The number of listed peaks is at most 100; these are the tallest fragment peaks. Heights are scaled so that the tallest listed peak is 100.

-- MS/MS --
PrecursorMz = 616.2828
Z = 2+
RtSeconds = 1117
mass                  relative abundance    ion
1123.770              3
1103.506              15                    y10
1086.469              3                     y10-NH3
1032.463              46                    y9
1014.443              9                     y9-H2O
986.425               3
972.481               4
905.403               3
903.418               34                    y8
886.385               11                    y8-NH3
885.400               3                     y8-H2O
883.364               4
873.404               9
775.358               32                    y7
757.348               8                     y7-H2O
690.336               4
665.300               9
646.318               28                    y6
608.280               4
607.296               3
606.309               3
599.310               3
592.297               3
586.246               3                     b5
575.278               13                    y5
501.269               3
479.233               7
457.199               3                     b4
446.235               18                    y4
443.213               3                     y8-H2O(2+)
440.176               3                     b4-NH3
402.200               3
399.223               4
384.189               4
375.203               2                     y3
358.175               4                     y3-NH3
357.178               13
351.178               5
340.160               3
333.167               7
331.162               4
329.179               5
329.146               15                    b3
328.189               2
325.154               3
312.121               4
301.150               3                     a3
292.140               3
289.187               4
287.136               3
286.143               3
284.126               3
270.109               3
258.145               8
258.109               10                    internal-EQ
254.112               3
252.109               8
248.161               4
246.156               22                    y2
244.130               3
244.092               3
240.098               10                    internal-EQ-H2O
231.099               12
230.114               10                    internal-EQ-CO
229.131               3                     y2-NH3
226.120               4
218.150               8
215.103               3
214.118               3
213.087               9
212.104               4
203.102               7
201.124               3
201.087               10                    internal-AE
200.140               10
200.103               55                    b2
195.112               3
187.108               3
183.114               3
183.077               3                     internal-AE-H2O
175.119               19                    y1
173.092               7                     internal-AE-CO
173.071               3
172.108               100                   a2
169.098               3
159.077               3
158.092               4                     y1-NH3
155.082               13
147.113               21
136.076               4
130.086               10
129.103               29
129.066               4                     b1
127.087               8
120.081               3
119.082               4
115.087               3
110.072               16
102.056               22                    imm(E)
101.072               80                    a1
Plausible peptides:
- [Carbamidomethyl]-AAEQEAEAEAR | 0.80

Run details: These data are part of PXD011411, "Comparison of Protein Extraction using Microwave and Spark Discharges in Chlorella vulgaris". Organism(s): Chlorella vulgaris. Experimental condition: material: whole cells; treatment: spark discharge; extract: pellet; time: directly processed. The sample was digested using trypsin. Precursors were fragmented using HCD; instrument: Q Exactive.